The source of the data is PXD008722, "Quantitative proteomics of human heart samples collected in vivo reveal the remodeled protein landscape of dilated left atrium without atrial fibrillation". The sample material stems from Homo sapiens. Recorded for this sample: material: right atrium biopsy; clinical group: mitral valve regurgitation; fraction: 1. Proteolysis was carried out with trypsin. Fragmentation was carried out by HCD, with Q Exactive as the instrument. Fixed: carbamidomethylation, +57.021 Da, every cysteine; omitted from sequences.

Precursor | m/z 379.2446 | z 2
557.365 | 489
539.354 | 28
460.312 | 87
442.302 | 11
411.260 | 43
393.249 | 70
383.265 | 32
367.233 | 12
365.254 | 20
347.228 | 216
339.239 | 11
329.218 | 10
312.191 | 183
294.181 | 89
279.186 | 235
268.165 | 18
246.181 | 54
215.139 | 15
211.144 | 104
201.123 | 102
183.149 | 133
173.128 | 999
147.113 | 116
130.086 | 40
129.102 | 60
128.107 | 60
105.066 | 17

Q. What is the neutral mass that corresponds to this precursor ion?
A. (m/z − 1.00728) × 2 = 756.475 Da.

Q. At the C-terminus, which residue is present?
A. Lysine [K].

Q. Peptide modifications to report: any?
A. No.

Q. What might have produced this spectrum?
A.
  SIPITVK (highly likely, 95%)

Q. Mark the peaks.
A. 129.102 y1-18 | 130.086 y1-17 | 147.113 y1 | 173.128 a2 | 183.149 int IP-28 | 201.123 b2 | 211.144 int IP | 215.139 int IT | 246.181 y2 | 279.186 y5^2 | 294.181 int PIT-18 | 312.191 int PIT | 329.218 y3-18 | 347.228 y3 | 383.265 a4 | 393.249 b4-18 | 411.260 b4 | 442.302 y4-18 | 460.312 y4 | 539.354 y5-18 | 557.365 y5

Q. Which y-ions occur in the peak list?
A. y1, y2, y3, y4 and y5.

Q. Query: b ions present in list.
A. b2 and b4.